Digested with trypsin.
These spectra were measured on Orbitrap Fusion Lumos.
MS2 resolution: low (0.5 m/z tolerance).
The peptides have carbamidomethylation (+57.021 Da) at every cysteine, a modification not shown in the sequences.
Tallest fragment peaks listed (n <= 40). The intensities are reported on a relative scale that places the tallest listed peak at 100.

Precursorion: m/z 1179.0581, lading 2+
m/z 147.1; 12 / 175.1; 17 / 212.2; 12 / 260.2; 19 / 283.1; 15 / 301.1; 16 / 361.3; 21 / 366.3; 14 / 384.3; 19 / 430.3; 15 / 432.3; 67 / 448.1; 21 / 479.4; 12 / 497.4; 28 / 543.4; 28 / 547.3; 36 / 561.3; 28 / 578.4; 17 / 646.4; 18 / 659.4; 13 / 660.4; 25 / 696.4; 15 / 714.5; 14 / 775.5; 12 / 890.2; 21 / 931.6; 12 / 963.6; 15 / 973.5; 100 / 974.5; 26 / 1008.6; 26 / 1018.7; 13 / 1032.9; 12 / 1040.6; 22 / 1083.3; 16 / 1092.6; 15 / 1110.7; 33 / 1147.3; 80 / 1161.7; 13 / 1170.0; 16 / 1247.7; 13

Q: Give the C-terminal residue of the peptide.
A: That is lysine (K).

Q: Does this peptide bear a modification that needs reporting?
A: Yes, it is modified: oxidation on M5.

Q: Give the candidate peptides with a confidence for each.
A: AGTAM(+15.99)LVDDYGHHPTEVDATIK
Probability correct: 0.99

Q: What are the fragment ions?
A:
147.1,y1+
260.2,y2+
361.3,y3+
432.3,y4+
547.3,y5+
646.4,y6+
973.5,y9+
1110.7,y10+
1247.7,y11+
301.1,b4+
448.1,b5+
561.3,b6+
660.4,b7+
963.6,b18++
1092.6,y10-H2O+
212.2,b3-H2O+
283.1,b4-H2O+
543.4,b6-H2O+
775.5,y7+ or b8+
1170.0,precursor-H2O++
974.5,y9+ isotope